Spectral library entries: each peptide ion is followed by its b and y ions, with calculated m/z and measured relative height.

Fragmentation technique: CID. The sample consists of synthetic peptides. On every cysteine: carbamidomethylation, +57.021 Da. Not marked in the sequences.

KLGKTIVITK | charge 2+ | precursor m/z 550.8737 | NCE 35
* 242.1863	11 "b(2)"
* 248.1605	33 "y(2)"
* 299.2078	4 "b(3)"
* 361.2445	15 "y(3)"
* 370.7551	3 "b(7)++"
* 401.7735	3 "y(7)++"
* 427.3027	23 "b(4)"
* 430.2842	7 "y(8)++"
* 460.3130	13 "y(4)"
* 477.8210	15 "b(9)++"
* 486.8262	65 "y(9)++"
* 528.3504	8 "b(5)"
* 573.3970	11 "y(5)"
* 641.4344	9 "b(6)"
* 674.4447	40 "y(6)"
* 740.5029	19 "b(7)"
* 802.5397	8 "y(7)"
* 853.5870	55 "b(8)"
* 859.5612	100 "y(8)"
* 954.6346	37 "b(9)"
* 972.6452	68 "y(9)"

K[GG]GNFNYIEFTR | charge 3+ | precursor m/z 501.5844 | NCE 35
* 175.1190	2 "y(1)"
* 276.1666	6 "y(2)"
* 333.1845	18 "y(5)++"
* 338.1641	5 "b(5)++"
* 414.2096	7 "b(3)"
* 419.6957	38 "b(6)++"
* 423.2350	30 "y(3)"
* 471.7376	2 "y(7)++"
* 476.2378	53 "b(7)++"
* 540.7591	14 "b(8)++"
* 545.2719	1 "y(8)++"
* 552.2776	100 "y(4)"
* 561.2780	2 "b(4)"
* 602.2933	1 "y(9)++"
* 614.2933	4 "b(9)++"
* 630.8040	1 "y(10)++"
* 665.3617	32 "y(5)"
* 675.3209	8 "b(5)"
* 828.4250	4 "y(6)"
* 838.3842	19 "b(6)"
* 951.4683	2 "b(7)"

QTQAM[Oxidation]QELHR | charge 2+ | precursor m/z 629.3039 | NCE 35
* 312.1779	100 "y(2)"
* 425.2619	50 "y(3)"
* 514.7507	100 "y(8)++"
* 554.3045	50 "y(4)"
* 682.3631	50 "y(5)"
* 829.3985	100 "y(6)"
* 900.4356	100 "y(7)"
* 1083.4888	100 "b(9)"

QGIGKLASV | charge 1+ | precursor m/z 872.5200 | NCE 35
* 299.1714	11 "b(3)"
* 356.1928	8 "b(4)"
* 389.2395	3 "y(4)"
* 484.2878	22 "b(5)"
* 517.3344	19 "y(5)"
* 574.3559	50 "y(6)"
* 597.3719	22 "b(6)"
* 668.4090	92 "b(7)"
* 687.4399	17 "y(7)"
* 744.4614	8 "y(8)"
* 755.4410	100 "b(8)"

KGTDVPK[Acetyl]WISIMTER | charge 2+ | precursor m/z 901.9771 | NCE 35
* 287.1714	1 "b(3)"
* 384.7162	1 "b(7)++"
* 402.1983	7 "b(4)"
* 405.2092	1 "y(3)"
* 501.2667	11 "b(5)"
* 536.2497	5 "y(4)"
* 577.8138	2 "b(10)++"
* 649.3338	2 "y(5)"
* 651.8474	7 "y(10)++"
* 701.3816	4 "y(11)++"
* 736.3658	14 "y(6)"
* 750.4000	1 "b(13)++"
* 768.4250	5 "b(7)"
* 814.9213	2 "b(14)++"
* 837.9296	7 "y(14)++"
* 849.4499	10 "y(7)"
* 954.5043	4 "b(8)"
* 1035.5292	12 "y(8)"
* 1067.5884	7 "b(9)"
* 1154.6205	2 "b(10)"
* 1205.6348	4 "y(9)"
* 1267.7045	3 "b(11)"
* 1302.6875	100 "y(10)"
* 1398.7450	1 "b(12)"
* 1401.7559	24 "y(11)"
* 1516.7828	2 "y(12)"
* 1628.8352	4 "b(14)"
* 1674.8519	5 "y(14)"

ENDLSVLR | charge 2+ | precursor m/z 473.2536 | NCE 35
* 175.1190	27 "y(1)"
* 244.0928	4 "b(2)"
* 288.2030	100 "y(2)"
* 351.7109	4 "y(6)++"
* 359.1198	8 "b(3)"
* 387.2714	59 "y(3)"
* 408.7323	11 "y(7)++"
* 559.2358	2 "b(5)"
* 587.3875	16 "y(5)"
* 658.3043	3 "b(6)"
* 702.4145	16 "y(6)"
* 771.3883	1 "b(7)"

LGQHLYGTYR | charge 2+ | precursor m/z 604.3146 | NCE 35
* 175.1190	4 "y(1)"
* 299.1714	3 "b(3)"
* 338.1823	4 "y(2)"
* 436.2303	15 "b(4)"
* 439.2299	4 "y(3)"
* 455.2325	46 "y(7)++"
* 496.2514	40 "y(4)"
* 519.2618	4 "y(8)++"
* 547.7725	31 "y(9)++"
* 549.3143	42 "b(5)"
* 659.3148	100 "y(5)"
* 712.3777	21 "b(6)"
* 769.3992	3 "b(7)"
* 772.3988	65 "y(6)"
* 870.4468	3 "b(8)"
* 909.4577	41 "y(7)"
* 1033.5101	3 "b(9)"
* 1037.5164	1 "y(8)"